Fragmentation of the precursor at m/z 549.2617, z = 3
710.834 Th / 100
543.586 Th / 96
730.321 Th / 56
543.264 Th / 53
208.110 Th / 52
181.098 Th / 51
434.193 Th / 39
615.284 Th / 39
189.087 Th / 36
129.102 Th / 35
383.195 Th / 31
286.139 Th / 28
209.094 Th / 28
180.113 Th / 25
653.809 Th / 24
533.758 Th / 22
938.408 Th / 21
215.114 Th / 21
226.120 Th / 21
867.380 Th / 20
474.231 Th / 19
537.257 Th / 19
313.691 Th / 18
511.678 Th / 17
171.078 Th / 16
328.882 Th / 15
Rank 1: QPPQEKAHDGGRYY
ID confidence: 0.90
Modified residues: none; Calculated mass: 1644.7645 Da; Backbone bonds with an ion: 6 of 13; Organism: Homo sapiens; Measured neutral mass: 1644.763 Da; Residues the ladder does not order: Q1-P2, P3-E5, G10-Y14
Assigned peaks: 710.83: y(12)²⁺, 543.59: precursor-NH3³⁺, 730.32: y(6), 543.26: precursor-H2O³⁺, 208.11: b(2)-H2O, 434.19: y(7)²⁺, 615.28: y(5), 209.09: b(2)-NH3, 533.76: y(9)²⁺, 938.41: y(8), 226.12: b(2), 867.38: y(7)

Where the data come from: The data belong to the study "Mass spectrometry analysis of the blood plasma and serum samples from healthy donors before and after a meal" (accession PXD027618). Taxon: Homo sapiens. The sample: material: blood serum; clinical group: healthy; extract: endogenous peptides (below 10 kDa ultrafiltrate, C18 desalted). Sample preparation did not include digestion with a protease. Instrument = Q Exactive HF.